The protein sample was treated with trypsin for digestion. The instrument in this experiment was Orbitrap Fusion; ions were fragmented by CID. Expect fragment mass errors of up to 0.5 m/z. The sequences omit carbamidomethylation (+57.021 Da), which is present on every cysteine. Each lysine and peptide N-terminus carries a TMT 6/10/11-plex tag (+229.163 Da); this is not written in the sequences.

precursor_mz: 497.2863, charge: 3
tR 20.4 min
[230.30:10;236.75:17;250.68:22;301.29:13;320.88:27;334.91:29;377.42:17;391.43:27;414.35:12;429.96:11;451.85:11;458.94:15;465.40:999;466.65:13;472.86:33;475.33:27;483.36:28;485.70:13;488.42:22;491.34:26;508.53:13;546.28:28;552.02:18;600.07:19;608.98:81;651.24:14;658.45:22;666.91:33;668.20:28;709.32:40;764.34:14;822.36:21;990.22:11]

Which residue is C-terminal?
Residue: arginine (R).

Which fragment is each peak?
475.33 [y4] | 546.28 [y5] | 709.32 [y6] | 822.36 [y7] | 250.68 [b2^2+] | 334.91 [b4^2+] | 391.43 [b5^2+] | 472.86 [b6^2+] | 608.98 [b9^2+] | 658.45 [b10^2+] | 483.36 [b2-NH3] | 491.34 [p-H2O^3+]

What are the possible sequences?
RNPALYASNVR
Certainty: almost certain
Competing matches: nothing close

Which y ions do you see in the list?
y4, y5, y6 and y7.